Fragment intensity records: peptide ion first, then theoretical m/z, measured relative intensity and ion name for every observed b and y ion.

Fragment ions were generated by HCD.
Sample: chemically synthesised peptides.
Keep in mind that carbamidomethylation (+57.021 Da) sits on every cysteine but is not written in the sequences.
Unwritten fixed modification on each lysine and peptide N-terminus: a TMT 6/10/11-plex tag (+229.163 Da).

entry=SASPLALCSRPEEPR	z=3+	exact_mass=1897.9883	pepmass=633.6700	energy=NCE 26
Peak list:
> 175.1190; 392 = y1
> 272.1717; 7256 = y2
> 401.2143; 392 = y3
> 636.8502; 392 = b10 2+
> 749.8979; 980 = b12 2+
> 756.4453; 392 = b6
> 814.4192; 10000 = b13 2+
$$$$

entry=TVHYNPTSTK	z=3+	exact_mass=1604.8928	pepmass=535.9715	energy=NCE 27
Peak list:
> 284.1762; 1300 = b3 2+
> 365.7079; 1500 = b4 2+
> 376.2757; 1600 = y1
> 381.7316; 3999 = y5 2+
> 422.7294; 10000 = b5 2+
> 430.2863; 600 = b2
> 438.7531; 900 = y6 2+
> 471.2558; 700 = b6 2+
> 477.3234; 700 = y2
> 520.2847; 300 = y7 2+
> 521.7796; 1200 = b7 2+
> 564.3555; 2700 = y3
> 567.3452; 2300 = b3
> 665.4031; 900 = y4
> 730.4086; 900 = b4
> 762.4559; 4399 = y5
> 844.4515; 1801 = b5
> 876.4988; 500 = y6
$$$$

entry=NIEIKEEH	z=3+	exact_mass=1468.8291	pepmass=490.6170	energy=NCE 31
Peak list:
> 156.0768; 4099 = y1
> 285.1194; 600 = y2
> 344.2131; 400 = b1
> 386.2136; 200 = y4 2+
> 414.1619; 300 = y3
> 442.7556; 400 = y5 2+
> 457.2972; 900 = b2
> 528.8445; 3000 = b5 2+
> 586.3398; 1700 = b3
> 593.3658; 5698 = b6 2+
> 657.8871; 10000 = b7 2+
> 699.4238; 300 = b4
> 771.4199; 400 = y4
> 884.5039; 300 = y5
$$$$

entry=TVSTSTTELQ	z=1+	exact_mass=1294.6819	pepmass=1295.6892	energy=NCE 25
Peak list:
> 331.2179; 800 = b1
> 430.2863; 2400 = b2
> 517.3184; 1400 = b3
> 618.3660; 1899 = b4
> 678.3304; 100 = y6
> 705.3980; 1801 = b5
> 806.4457; 2300 = b6
> 866.4102; 200 = y8
> 907.4934; 2400 = b7
> 965.4786; 200 = y9
> 1036.5360; 7598 = b8
> 1149.6200; 10000 = b9
$$$$

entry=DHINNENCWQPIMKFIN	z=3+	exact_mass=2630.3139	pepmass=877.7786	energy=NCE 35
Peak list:
> 133.0608; 500 = y1
> 345.1971; 6099 = b1
> 355.1952; 2300 = b4 2+
> 412.2166; 3601 = b5 2+
> 476.7379; 7100 = b6 2+
> 482.2561; 10000 = b2
> 533.7594; 7300 = b7 2+
> 595.3401; 7500 = b3
> 613.7747; 6299 = b8 2+
> 706.8144; 800 = b9 2+
> 709.3831; 4500 = b4
> 750.4711; 2700 = y4
> 770.8437; 600 = b10 2+
> 823.4260; 2600 = b5
> 881.5116; 3799 = y5
> 952.4686; 2800 = b6
> 994.5957; 900 = y6
> 1066.5115; 2800 = b7
> 1091.6484; 9399 = y7
> 1219.7070; 1000 = y8
> 1226.5421; 1200 = b8
$$$$